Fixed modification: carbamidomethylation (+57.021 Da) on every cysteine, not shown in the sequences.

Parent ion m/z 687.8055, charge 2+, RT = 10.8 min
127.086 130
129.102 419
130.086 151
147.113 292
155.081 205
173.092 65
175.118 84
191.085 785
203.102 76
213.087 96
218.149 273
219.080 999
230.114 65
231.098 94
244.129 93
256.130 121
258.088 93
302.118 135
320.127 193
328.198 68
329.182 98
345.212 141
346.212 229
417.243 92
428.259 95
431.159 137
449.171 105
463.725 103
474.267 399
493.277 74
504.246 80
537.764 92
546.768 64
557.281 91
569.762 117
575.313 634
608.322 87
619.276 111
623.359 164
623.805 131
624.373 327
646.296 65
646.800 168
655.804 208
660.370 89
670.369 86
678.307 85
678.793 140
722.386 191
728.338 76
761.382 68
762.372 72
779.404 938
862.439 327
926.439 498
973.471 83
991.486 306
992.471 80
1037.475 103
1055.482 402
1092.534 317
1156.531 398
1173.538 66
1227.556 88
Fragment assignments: 147.113 y1 +K; 218.149 y2 +A; 346.212 y3 +Q; 417.243 y4 +A; 474.267 y5 +G; 575.313 y6 +T; 722.386 y7 +F; 779.404 y8 +G; 926.439 y9 +M[+15.9949]; 463.725 y9^2; 1055.482 y10 +E; 1156.531 y11 +T; 1227.556 y12 +A; 219.080 b2 +M[+15.9949]A; 320.127 b3 +T; 449.171 b4 +E; 129.102 y1-H2O; 130.086 y1-NH3; 328.198 y3-H2O; 329.182 y3-NH3; 762.372 y8-NH3; 862.439 y9-CH4SO; 991.486 y10-CH4SO; 1037.475 y10-H2O; 1092.534 y11-CH4SO; 569.762 y11-H2O^2; 155.081 b2-CH4SO; 256.130 b3-CH4SO; 302.118 b3-H2O; 431.159 b4-H2O; 191.085 a2; 655.804 p-CH4SO^2; 678.793 p-H2O^2; 173.092 internal AT; 203.102 internal TE-CO; 213.087 internal TE-H2O; 230.114 internal TGA; 231.098 internal TE
Peptide candidates:
1. M[+15.9949]ATEM[+15.9949]GFTGAQAK (prob. 99%)
Modifications: oxidation on M1 and oxidation on M5; Chemical formula: C56H91N15O21S2; Monoisotopic mass: 1373.5955 Da; Precursor error: +0.7 ppm; Share of listed intensity explained: 79%; Bond coverage: 12 of 12; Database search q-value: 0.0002

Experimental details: Protease used: trypsin. Fragmentation technique: HCD.